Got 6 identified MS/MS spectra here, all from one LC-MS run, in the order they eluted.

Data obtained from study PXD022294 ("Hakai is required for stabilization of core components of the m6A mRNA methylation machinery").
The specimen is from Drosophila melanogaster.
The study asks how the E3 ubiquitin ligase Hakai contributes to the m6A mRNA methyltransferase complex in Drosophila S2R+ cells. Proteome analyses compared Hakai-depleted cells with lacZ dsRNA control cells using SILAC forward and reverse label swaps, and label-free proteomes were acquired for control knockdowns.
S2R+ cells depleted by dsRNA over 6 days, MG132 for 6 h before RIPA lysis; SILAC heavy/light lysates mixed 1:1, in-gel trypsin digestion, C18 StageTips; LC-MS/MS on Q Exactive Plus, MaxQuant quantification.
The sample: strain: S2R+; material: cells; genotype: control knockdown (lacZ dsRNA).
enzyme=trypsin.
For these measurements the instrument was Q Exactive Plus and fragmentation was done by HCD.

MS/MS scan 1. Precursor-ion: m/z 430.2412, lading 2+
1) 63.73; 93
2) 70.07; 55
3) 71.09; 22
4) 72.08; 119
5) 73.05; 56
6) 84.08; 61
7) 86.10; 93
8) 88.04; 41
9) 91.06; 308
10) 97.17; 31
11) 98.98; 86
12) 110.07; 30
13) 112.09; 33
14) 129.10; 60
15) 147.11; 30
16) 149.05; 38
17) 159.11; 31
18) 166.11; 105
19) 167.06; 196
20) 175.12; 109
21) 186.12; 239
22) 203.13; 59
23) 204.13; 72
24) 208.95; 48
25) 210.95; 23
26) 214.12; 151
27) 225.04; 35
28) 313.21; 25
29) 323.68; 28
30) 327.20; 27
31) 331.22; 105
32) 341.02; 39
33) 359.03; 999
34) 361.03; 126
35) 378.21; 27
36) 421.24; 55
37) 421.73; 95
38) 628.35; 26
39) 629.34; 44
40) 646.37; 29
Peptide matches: {"NVLSDRR": "95%"}
Molecular formula: C34H62N14O12
Source protein: HECT-type E3 ubiquitin transferase (HUWE1, X2JF73)
Organism: Drosophila melanogaster
Order taken from the database: N1-V2, S4-D5
Peaks accounted for:
72.08,imm V
86.10,imm L/I
88.04,imm D
112.09,imm R-NH3
175.12,y_1
186.12,a_2
214.12,b_2
313.21,y_2-H2O
323.68,y_5++
327.20,b_3
331.22,y_2
421.24,prec-H2O++
421.73,prec-NH3++
628.35,y_5-H2O
629.34,y_5-NH3
646.37,y_5

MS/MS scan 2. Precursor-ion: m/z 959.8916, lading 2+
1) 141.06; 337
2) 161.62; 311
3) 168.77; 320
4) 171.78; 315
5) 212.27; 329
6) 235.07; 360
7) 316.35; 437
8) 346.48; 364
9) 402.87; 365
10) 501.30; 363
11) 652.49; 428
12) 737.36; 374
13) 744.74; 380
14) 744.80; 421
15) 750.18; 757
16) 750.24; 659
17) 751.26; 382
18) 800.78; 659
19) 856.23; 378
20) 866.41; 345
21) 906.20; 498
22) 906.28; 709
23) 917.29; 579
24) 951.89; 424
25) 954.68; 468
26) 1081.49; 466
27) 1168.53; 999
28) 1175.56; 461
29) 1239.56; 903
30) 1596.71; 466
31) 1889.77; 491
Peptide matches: {"SM[Oxidation]SDNEASSQEM[Oxidation]STNLR": "90%"}
Molecular formula: C71H119N23O35S2
Source protein: Centrosomin (cnn, P54623)
Organism: Drosophila melanogaster
Order taken from the database: S1-M2, S3-E6, S9-Q10, M12-R17
Peaks accounted for:
235.07,b_2
737.36,y_6
751.26,b_7
866.41,y_7
1081.49,y_9
1168.53,y_10
1175.56,y_11-CH4SO
1239.56,y_11

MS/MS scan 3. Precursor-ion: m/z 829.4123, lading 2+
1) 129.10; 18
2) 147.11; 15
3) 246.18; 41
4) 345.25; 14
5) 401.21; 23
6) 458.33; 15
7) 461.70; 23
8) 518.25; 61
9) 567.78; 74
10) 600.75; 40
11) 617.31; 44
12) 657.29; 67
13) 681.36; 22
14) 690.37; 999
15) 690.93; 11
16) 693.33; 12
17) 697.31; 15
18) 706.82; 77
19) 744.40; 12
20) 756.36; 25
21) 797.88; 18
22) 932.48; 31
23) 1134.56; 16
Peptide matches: {"YDPREEGSHELVVK": "90%"}
Molecular formula: C72H112N20O25
Order taken from the database: Y1-D2, P3-E10
Peaks accounted for:
129.10,y_1-H2O
147.11,y_1
246.18,y_2
345.25,y_3
458.33,y_4
600.75,b_10++
657.29,b_11++
681.36,y_12-H2O++
690.37,y_12++
706.82,b_12++
756.36,b_13++

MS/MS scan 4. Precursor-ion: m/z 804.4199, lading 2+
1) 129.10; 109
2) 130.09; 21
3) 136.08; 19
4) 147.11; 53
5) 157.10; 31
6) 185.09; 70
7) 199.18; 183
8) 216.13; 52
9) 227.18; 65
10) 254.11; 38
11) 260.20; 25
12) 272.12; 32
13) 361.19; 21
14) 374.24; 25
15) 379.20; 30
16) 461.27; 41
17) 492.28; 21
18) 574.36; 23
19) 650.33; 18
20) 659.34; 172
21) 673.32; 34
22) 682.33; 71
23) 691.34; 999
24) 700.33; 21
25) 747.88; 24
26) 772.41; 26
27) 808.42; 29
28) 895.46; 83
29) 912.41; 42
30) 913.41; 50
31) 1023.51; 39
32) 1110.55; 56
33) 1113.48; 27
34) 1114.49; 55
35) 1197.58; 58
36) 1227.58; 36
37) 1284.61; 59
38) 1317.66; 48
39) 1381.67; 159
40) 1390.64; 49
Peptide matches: {"IIPSSSQSSM[Oxidation]LSNIK": "99%"}
Molecular formula: C67H118N18O25S
Source protein: E3 ubiquitin-protein ligase hyd (hyd, P51592)
Organism: Drosophila melanogaster
Order taken from the database: S9-M10
Peaks accounted for:
129.10,y_1-H2O
130.09,y_1-NH3
147.11,y_1
157.10,internal PS-CO
185.09,internal PS
199.18,a_2
227.18,b_2
254.11,internal PSS-H2O
260.20,y_2
272.12,internal PSS
374.24,y_3
461.27,y_4
574.36,y_5
659.34,y_13-CH4SO++
682.33,y_13-H2O++
691.34,y_13++
747.88,y_14++
808.42,y_7
895.46,y_8
1023.51,y_9
1110.55,y_10
1197.58,y_11
1284.61,y_12
1317.66,y_13-CH4SO
1381.67,y_13

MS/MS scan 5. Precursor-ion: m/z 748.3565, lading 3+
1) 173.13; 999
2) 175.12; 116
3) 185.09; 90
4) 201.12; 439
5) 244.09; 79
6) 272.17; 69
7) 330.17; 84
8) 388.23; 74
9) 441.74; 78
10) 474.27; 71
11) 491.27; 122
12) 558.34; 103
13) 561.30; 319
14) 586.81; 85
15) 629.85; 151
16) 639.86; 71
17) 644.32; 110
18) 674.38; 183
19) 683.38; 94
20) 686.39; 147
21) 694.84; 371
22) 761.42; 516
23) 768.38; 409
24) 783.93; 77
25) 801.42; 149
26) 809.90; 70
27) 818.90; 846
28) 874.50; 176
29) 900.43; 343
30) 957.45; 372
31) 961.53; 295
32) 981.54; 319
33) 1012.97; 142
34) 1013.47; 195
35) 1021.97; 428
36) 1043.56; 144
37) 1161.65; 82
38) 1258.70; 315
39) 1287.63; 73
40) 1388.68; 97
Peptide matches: {"SLENYTFTDEGGKDQGINVR": "99%"}
Molecular formula: C95H147N27O36
Source protein: Liquid facets-Related, isoform D (lqfR, Q8IN05)
Organism: Drosophila melanogaster
Order taken from the database: S1-L2, G11-K13, G16-I17, N18-V19
Peaks accounted for:
173.13,a_2
175.12,y_1
201.12,b_2
244.09,internal EN
330.17,b_3
388.23,y_3
558.34,y_5
586.81,y_11++
644.32,y_12++
686.39,y_6
694.84,y_13++
768.38,y_14++
801.42,y_7
809.90,y_15-H2O++
818.90,y_15++
900.43,y_16++
957.45,y_17++
1012.97,y_18-H2O++
1013.47,y_18-NH3++
1021.97,y_18++
1043.56,y_10
1287.63,y_12
1388.68,y_13

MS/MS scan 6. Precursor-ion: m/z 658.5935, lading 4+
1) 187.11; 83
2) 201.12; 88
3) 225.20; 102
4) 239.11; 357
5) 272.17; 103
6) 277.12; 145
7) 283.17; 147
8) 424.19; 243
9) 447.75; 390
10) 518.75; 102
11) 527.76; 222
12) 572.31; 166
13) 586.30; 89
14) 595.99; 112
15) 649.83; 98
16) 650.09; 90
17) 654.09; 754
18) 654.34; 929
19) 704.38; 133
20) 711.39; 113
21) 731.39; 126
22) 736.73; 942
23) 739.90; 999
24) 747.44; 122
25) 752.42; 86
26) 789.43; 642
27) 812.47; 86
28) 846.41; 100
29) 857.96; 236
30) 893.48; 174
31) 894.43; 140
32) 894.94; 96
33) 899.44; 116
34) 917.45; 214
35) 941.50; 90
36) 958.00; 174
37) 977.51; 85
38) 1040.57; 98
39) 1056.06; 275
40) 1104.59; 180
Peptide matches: {"HTANPPVEAHVGWLLDTVEHRPR": "99%"}
Molecular formula: C117H179N37O33
Order taken from the database: H1-T2, A3-N4, P6-V7, W13-D16, T17-E19, H20-R21, P22-R23
Peaks accounted for:
201.12,internal TV
239.11,b_2
272.17,y_2
283.17,y_4++
424.19,b_4
447.75,y_7++
518.75,b_10-H2O++
527.76,b_10++
572.31,y_14+++
595.99,y_15+++
654.09,prec-H2O++++
654.34,prec-NH3++++
704.38,y_18+++
711.39,y_11++
731.39,y_12-NH3++
736.73,y_19+++
739.90,y_12++
789.43,y_13++
846.41,b_8
857.96,y_14++
893.48,y_15++
899.44,b_9-H2O
917.45,b_9
958.00,y_16++
1056.06,y_18++
1104.59,y_19++
Probably mixed in: FEVELLNEAPR (2+), giving b_2 277.12, y_5 586.30, y_7 812.47, y_8 941.50, y_9 1040.57